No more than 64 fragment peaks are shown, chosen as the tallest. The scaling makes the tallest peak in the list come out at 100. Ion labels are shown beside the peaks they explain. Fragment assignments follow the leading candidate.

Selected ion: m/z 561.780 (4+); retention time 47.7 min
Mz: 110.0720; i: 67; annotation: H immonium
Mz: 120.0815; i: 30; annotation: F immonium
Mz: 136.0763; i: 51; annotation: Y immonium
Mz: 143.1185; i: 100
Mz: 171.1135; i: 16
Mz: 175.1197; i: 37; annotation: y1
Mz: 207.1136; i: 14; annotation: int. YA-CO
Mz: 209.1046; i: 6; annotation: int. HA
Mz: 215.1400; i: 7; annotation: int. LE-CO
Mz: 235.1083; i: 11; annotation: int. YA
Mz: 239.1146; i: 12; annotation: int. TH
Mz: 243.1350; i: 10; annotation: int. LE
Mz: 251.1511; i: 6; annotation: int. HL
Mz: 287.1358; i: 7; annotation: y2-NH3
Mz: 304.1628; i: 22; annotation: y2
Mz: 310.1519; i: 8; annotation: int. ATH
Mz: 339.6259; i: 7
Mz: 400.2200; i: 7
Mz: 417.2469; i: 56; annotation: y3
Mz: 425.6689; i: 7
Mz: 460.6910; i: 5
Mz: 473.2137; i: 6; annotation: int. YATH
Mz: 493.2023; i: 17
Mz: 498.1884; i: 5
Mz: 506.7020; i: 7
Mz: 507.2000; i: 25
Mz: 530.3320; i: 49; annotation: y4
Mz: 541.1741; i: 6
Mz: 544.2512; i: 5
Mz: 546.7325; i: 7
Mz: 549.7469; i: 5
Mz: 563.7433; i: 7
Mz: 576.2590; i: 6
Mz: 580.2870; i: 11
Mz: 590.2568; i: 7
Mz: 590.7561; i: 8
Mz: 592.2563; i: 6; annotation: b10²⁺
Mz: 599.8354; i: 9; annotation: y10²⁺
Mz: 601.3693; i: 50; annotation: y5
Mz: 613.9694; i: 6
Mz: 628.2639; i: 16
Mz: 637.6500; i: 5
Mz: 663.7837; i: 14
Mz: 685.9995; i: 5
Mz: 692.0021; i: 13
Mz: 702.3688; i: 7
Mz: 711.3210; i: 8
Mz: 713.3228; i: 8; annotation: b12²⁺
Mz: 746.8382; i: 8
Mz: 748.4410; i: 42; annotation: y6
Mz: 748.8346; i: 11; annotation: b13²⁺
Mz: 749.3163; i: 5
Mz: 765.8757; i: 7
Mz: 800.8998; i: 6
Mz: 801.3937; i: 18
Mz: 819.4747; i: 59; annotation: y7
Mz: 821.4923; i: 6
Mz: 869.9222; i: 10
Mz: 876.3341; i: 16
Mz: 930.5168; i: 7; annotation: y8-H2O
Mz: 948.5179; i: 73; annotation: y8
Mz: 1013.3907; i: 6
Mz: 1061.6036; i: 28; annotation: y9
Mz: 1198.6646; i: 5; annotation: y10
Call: (carb)-LYATHAC(cam)GEHLEAFALLER
Conf.: 99%
Mods: carbamylation on the N-terminus and carbamidomethylation on C7
Elemental formula: C99H150N28O30S
Monoisotopic mass: 2243.0793 Da
Explained intensity: 63%
From protein: Tyrosine 3-monooxygenase (TH, P07101)
Residues: 273-291
Organism: Homo sapiens

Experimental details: The sample analysed here came from Homo sapiens. Fragmentation was carried out by HCD.